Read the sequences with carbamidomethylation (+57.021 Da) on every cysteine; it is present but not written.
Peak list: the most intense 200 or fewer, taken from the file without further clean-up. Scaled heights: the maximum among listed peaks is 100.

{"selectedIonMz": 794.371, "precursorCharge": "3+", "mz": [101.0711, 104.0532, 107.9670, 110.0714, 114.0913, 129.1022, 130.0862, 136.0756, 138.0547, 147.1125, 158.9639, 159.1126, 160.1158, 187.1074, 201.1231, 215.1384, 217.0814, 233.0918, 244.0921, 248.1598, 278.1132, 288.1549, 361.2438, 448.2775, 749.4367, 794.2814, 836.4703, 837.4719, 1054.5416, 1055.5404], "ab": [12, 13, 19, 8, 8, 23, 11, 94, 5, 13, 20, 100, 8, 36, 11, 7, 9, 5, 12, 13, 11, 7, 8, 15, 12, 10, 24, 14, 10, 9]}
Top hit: SVTDQDSKDSTYSMSSTLSLTK
How sure: highly likely
Mods: none
Monoisotopic mass: 2380.0952 Da
Share of listed intensity explained: 84%
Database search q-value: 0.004
Termini: one end was not made by the enzyme
Stretches of unproven order: S1-V2, D4-Y12, S13-M14, S16-L18
Interpreted peaks: 147.1125 is y1, 248.1598 is y2, 361.2438 is y3, 448.2775 is y4, 749.4367 is y7, 836.4703 is y8, 1054.5416 is y10, 187.1074 is b2, 288.1549 is b3, 129.1022 is y1-H2O, 130.0862 is y1-NH3, 159.1126 is a2, 201.1231 is internal-VT, 215.1384 is internal-TL, 217.0814 is internal-TD, 244.0921 is internal-DQ, 101.0711 is immonium Q, 104.0532 is immonium M, 136.0756 is immonium Y, 160.1158 is a2 iso1, 837.4719 is y8 iso1, 1055.5404 is y10 iso1

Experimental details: Sample: Rattus norvegicus. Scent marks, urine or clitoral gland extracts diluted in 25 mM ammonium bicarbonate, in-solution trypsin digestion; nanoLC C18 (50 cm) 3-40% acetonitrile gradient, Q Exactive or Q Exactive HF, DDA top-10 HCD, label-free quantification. Sample details: method: nanoLC-MS/MS, data-dependent acquisition, label-free. Peptides were produced with trypsin as the protease.